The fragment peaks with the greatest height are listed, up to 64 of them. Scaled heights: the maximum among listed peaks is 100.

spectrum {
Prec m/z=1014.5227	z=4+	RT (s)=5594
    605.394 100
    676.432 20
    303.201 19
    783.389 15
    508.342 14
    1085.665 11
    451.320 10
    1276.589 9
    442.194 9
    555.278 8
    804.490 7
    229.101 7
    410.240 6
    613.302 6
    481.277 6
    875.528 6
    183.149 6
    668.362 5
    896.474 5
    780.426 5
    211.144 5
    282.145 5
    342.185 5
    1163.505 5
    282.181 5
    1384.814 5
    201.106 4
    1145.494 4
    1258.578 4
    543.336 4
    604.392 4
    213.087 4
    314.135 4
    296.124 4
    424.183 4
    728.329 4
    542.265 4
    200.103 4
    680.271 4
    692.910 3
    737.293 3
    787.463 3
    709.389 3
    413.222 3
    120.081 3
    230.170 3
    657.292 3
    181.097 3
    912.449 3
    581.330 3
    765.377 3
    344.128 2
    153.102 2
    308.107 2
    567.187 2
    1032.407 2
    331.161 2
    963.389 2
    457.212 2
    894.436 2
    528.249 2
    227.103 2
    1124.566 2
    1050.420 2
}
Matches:
- FC[Carbamidomethyl]SGDLGPESILPDTQLLDPMLAEAPTTPLAQAPGK[TMTpro] - good
Mods: carbamidomethylation on C2 and a TMTpro tag on K36; Molecular formula: C173[13C]7H289N41[15N]2O58S2; Precursor error: +0.3 ppm; Explained intensity: 83%; Bond coverage: 16 of 35; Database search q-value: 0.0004; From protein: Long-chain fatty acid transport protein 1 (Slc27a1, Q60714); Protein's organism: Mus musculus; Stretches of unproven order: F1-C2, S3-D5, P8-E9, P13-A25, P26-T28, P29-L30
Ions assigned: Imm-F 120.081 | internal LP-CO 183.149 | internal AQ 200.103 | internal PM-CO 201.106 | internal LP 211.144 | internal PD 213.087 | internal PE 227.103 | internal PM 229.101 | internal PLA 282.181 | internal PES-H2O 296.124 | y3++ 303.201 | b2 308.107 | internal PES 314.135 | internal PML 342.185 | internal DPM 344.128 | internal PLAQ 410.240 | internal PMLA 413.222 | internal PDTQ 442.194 | y1 451.320 | internal LDPM 457.212 | internal PLAQA 481.277 | y2 508.342 | internal PMLAE 542.265 | y8++ 543.336 | internal PDTQL 555.278 | b5 567.187 | internal PTTPLA 581.330 | y3 605.394 | internal PMLAEA 613.302 | internal PDTQLL 668.362 | y4 676.432 | b6 680.271 | y11++ 692.910 | b7 737.293 | y5-NH3 787.463 | y5 804.490 | y6 875.528 | b9 963.389 | b10-H2O 1032.407 | b10 1050.420 | y8 1085.665 | b11-H2O 1145.494 | b11 1163.505 | b12-H2O 1258.578 | b12 1276.589 | y11 1384.814

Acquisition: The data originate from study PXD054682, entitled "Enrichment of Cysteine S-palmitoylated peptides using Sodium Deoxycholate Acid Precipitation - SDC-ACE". The study covers Acyrthosiphon pisum and Mus musculus. Digestion was done with trypsin. Fragmentation technique: HCD.